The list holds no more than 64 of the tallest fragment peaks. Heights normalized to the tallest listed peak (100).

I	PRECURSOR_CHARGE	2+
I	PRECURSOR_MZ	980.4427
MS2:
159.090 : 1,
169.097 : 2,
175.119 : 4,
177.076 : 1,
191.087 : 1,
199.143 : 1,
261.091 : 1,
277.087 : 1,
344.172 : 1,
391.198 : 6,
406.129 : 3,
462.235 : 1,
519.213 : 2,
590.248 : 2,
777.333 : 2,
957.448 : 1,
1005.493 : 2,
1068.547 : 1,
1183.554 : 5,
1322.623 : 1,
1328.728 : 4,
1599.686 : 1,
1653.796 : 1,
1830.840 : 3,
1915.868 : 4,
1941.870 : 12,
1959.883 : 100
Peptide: EMMTQRPENYATFWR
How sure: 0.90
Other contenders: -
Molecular formula: C86H126N24O25S2; Monoisotopic mass: 1958.8767 Da; Precursor mass error: -3.0 ppm; Intensity explained: 73%; Cleavages seen: 6 of 14; Protein: Chaperone protein HtpG (htpG, A0ABY3Z9B6); Stretches of unproven order: M3-R6, P7-E8, N9-F13
Fragment matches: y1 at 175.119; y7 at 957.448; y9 at 1183.554; y14 at 1830.840; b2 at 261.091; b6 at 777.333; b13 at 1599.686; y2-NH3 at 344.172; y10-NH3 at 1322.623; prec at 1959.883; Imm-W at 159.090

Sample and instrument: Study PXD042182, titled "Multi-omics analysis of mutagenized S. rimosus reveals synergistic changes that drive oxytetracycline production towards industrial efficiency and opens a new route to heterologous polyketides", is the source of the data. Organism of origin: Streptomyces rimosus subsp. rimosus. Sample conditions: material: cells. The enzyme used for digestion was trypsin. Instrument used: Q Exactive HF. Where isotope peaks gave a fragment's charge, it was converted to its singly charged m/z.